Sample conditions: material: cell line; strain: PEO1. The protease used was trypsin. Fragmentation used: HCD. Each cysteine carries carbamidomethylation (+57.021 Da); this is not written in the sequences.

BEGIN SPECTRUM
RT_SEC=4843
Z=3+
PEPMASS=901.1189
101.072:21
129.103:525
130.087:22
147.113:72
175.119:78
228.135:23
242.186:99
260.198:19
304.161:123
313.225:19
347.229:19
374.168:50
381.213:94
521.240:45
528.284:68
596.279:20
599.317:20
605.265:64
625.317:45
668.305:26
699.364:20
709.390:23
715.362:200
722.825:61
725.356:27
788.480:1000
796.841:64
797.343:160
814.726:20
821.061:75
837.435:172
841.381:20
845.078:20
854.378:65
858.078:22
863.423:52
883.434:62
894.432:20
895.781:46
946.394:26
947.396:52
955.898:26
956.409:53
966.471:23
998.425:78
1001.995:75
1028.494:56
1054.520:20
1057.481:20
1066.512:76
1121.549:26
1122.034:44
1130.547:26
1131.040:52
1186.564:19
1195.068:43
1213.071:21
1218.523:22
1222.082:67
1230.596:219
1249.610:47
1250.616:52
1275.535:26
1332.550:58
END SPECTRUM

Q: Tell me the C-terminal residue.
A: It is lysine (K).

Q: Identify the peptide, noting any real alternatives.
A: LKAEQEAEEPRKTHSEEFTNSLK
Match probability: 99%

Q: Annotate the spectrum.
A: y1-H2O (129.103), y21++ (1230.596), y14++ (837.435), b2 (242.186), y18++ (1066.512), y17++ (1001.995), y1 (147.113), y21-NH3++ (1222.082), b9 (1028.494), y22+++ (863.423), y19++ isotope (1131.040), y19-NH3++ (1122.034), y20++ (1195.068), y19++ (1130.547), y19-H2O++ (1121.549), y6 (709.390), y16++ (966.471), y1-NH3 (130.087), b21-NH3++ (1213.071), Imm-Q (101.072), b6 (699.364), y10++ (596.279), y9 (1054.520), b3 (313.225), y20-NH3++ (1186.564), y2 (260.198), y3 (347.229)